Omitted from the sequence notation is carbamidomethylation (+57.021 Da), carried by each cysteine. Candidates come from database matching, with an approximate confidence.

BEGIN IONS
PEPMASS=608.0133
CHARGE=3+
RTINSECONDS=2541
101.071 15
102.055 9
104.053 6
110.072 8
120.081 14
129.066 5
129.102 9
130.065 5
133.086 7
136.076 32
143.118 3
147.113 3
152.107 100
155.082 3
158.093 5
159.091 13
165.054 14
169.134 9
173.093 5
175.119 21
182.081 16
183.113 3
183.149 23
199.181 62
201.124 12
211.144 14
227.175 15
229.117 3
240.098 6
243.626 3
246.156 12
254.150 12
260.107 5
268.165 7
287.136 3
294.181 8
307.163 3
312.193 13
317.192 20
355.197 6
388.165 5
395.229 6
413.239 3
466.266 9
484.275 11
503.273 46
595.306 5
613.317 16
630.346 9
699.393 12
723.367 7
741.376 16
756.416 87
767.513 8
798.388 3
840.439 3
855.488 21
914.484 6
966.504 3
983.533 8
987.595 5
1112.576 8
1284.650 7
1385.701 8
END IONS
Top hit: LIPLTTAEQVGK[Crotonyl]WAAR
Confidence: confident, 99%
Other contenders: none close
PTMs: crotonylation on K12
Chemical formula: C84H136N22O23
Cleavages seen: 12 of 15
Protein: Glucosamine-6-phosphate deaminase (nagB, P0A760)
Residues: 3-18
Observed mass: 1821.018 Da
Residues whose order the peaks leave open: P3-L4, T6-A7
Fragment annotation:
* 175.12 = y1 +R
* 246.16 = y2 +A
* 317.19 = y3 +A
* 503.27 = y4 +W
* 699.39 = y5 +K[Crotonyl]
* 756.42 = y6 +G
* 855.49 = y7 +V
* 983.53 = y8 +Q
* 1112.58 = y9 +E
* 1284.65 = y11 +TA
* 1385.70 = y12 +T
* 227.18 = b2 +LI
* 158.09 = y1-NH3
* 243.63 = y4-NH3++
* 966.50 = y8-NH3
* 199.18 = a2
* 155.08 = TA-H2O internal
* 173.09 = TA internal
* 183.15 = IP-CO internal
* 211.14 = IP internal
* 254.15 = GK[Crotonyl] internal
* 294.18 = PLT-H2O internal
* 312.19 = PLT internal
* 413.24 = PLTT internal
* 484.28 = PLTTA internal
* 613.32 = PLTTAE internal
* 101.07 = imm(Q)
* 102.06 = imm(E)
* 159.09 = imm(W)

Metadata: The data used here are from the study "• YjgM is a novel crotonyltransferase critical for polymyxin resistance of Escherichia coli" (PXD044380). Organism: Escherichia coli. Sample conditions: material: whole-cell protein; genotype: wild type; extract: crotonyl-lysine peptide enrichment. The proteins were cleaved with trypsin. Measured on Q Exactive (HCD).